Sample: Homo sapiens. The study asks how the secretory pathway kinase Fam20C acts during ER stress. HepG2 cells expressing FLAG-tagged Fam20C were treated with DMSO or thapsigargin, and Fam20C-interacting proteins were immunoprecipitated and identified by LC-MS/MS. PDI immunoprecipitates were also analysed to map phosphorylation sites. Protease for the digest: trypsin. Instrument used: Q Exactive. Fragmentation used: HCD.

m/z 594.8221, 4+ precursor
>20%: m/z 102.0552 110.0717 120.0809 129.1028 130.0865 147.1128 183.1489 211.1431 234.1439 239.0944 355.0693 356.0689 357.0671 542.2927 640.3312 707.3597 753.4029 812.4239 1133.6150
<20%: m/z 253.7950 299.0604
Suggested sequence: DKLGPEIPLAM[+15.9949]DRFPYVALSK 90%
Modified residues: oxidation on M11; Elemental formula: C109H174N26O31S; Calculated mass: 2375.2559 Da; Mass error: +1.4 ppm; Share of listed intensity explained: 65%; Bond coverage: 5 of 20; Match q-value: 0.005; Source protein: Alkaline phosphatase, placental type (ALPP, P05187); Species: Homo sapiens
Peak labels:
| m/z | ion |
|---|---|
| 147.11 | y1 |
| 234.14 | y2 |
| 707.36 | y12^2 |
| 812.42 | y14^2 |
| 640.33 | b6 |
| 753.40 | b7 |
| 129.10 | y1-H2O |
| 130.09 | y1-NH3 |
| 183.15 | internal IP-CO |
| 211.14 | internal IP |
| 102.06 | immonium E |
| 120.08 | immonium F |